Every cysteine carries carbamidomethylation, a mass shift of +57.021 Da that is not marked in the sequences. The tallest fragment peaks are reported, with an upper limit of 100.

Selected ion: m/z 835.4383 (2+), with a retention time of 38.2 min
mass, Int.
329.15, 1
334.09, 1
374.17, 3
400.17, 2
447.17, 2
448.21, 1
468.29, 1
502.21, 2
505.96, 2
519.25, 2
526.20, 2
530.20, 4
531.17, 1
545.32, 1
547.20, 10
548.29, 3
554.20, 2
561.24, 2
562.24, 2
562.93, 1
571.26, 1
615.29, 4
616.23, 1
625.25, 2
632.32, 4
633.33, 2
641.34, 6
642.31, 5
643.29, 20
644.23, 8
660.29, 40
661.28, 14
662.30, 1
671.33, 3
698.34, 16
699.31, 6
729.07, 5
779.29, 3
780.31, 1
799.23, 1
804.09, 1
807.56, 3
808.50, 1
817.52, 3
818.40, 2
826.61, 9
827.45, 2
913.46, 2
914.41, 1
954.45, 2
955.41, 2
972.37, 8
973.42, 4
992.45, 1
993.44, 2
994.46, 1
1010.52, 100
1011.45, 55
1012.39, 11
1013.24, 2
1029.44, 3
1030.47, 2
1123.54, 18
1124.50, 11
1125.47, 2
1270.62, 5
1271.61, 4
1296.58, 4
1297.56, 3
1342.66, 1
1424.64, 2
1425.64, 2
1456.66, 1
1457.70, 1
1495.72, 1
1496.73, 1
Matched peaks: 374.17: y3; 641.34: y6; 698.34: y7; 913.46: y9; 1010.52: y10; 505.96: y10++; 1123.54: y11; 1270.62: y12; 671.33: y13++; 729.07: y14++; 400.17: b4; 547.20: b5; 660.29: b6; 972.37: b9; 1029.44: b10; 1296.58: b13; 1424.64: b14; 1495.72: b15; 526.20: y5-H2O; 993.44: y10-NH3; 530.20: b5-NH3; 643.29: b6-NH3; 955.41: b9-NH3; 632.32: a6; 826.61: prec-H2O++; 531.17: b5-NH3 M+1; 548.29: b5 M+1; 644.23: b6-NH3 M+1; 661.28: b6 M+1; 699.31: y7 M+1; 914.41: y9 M+1; 973.42: b9 M+1; 994.46: y10-NH3 M+1; 1011.45: y10 M+1; 1030.47: b10 M+1; 1124.50: y11 M+1; 1271.61: y12 M+1; 1297.56: b13 M+1; 1425.64: b14 M+1; 1496.73: b15 M+1
ID: NVDAFLPSQGPGLQAR - 0.99
Modified residues: none; Cleavages seen: 11 of 15; Residues whose order the peaks leave open: N1-V2, S8-Q9, P11-L13

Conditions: Conditions of this sample: run type: standard; material: synthetic tryptic peptide pool. Mass spectrometer Orbitrap Fusion ETD, fragmentation CID. Expect fragment mass errors of up to 0.5 m/z. No biological sample was used; the peptides were synthesised.